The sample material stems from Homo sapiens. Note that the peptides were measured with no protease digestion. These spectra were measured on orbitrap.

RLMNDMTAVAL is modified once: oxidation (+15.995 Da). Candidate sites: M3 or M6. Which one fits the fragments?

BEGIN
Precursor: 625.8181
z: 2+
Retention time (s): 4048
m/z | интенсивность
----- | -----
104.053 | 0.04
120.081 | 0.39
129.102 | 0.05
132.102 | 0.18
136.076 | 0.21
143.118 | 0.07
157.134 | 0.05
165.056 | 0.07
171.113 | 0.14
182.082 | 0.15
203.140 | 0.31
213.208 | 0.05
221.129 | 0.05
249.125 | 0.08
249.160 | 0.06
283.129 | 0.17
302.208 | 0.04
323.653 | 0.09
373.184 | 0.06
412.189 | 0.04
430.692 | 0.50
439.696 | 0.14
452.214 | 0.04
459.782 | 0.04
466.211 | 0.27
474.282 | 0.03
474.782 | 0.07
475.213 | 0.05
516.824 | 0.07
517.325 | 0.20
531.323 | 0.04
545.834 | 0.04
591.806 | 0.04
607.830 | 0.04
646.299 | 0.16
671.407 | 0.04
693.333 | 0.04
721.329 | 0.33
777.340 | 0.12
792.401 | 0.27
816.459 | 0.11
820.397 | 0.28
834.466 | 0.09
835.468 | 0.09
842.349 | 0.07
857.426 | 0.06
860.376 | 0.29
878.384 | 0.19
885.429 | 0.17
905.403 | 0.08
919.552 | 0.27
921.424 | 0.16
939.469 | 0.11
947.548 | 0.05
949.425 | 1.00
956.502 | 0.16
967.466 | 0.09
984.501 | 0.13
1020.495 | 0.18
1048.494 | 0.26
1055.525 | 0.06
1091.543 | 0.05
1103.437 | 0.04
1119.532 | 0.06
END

The position is M3, as in RLM(+15.99)NDMTAVAL. Agreement with b5++ at 323.653 and b5+ at 646.299 is found for M3 but not for M6.

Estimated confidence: 99%
Peak identities: 104.05 Imm-M, 132.10 y1+, 143.12 int AV-CO, 171.11 int AV, 203.14 y2+, 302.21 y3+, 323.65 b5++, 430.69 b7-H2O++, 439.70 b7++, 466.21 b8-H2O++, 475.21 b8++, 646.30 b5+, 777.34 b6+, 860.38 b7-H2O+, 878.38 b7+, 885.43 b8-CH4SO+, 921.42 a8+, 949.43 b8+, 984.50 b9-CH4SO+, 1020.50 a9+, 1048.49 b9+, 1091.54 a10+, 1119.53 b10+
Probably mixed in: RTDYGQVFTY [z=2] - 182.08 y1+, 283.13 y2+, 373.18 b3+, 721.33 b6+, 820.40 b7+, 967.47 b8+